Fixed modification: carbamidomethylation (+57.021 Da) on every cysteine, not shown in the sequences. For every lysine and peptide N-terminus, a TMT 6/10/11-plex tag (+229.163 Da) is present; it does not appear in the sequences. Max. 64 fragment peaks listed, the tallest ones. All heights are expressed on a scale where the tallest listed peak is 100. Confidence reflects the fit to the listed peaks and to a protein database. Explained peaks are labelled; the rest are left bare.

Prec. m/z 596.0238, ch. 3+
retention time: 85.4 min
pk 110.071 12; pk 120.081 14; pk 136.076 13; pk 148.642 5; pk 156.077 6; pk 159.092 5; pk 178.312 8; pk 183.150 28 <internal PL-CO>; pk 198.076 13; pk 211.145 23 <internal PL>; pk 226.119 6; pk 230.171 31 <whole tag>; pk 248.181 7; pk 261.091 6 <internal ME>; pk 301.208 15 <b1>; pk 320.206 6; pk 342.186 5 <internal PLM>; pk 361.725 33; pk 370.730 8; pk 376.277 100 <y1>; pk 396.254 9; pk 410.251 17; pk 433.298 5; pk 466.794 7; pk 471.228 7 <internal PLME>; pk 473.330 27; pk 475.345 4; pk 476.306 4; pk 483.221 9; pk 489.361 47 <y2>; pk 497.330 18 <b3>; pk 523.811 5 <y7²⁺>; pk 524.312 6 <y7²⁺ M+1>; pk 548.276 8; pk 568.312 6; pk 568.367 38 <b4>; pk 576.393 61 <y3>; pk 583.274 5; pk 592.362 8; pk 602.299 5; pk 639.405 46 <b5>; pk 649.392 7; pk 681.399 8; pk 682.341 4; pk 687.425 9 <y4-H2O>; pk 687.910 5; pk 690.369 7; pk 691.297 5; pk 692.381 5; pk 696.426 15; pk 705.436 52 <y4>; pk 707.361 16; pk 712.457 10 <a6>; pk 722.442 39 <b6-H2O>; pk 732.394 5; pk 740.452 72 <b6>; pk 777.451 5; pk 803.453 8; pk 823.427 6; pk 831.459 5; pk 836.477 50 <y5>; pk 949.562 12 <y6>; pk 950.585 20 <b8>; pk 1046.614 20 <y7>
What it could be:
* APVAATPLMESLK (0.99)
Monoisotopic mass: 1785.0476 Da; Precursor mass error: +1.1 ppm; Cleavages seen: 11 of 12; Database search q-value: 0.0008; Observed mass: 1785.050 Da

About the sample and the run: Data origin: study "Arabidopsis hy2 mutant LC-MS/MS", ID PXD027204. Organism: Arabidopsis thaliana. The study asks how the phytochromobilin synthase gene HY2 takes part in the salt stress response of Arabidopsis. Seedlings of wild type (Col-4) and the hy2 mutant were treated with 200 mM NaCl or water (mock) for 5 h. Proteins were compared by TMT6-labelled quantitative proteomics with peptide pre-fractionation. Experimental condition: strain: Col-4; material: seedlings; genotype: wild type; medium: half-strength Murashige and Skoog, 1% sucrose, agar; fraction: 5. Peptides were generated by digestion with trypsin. Acquired on Orbitrap Fusion Lumos with HCD.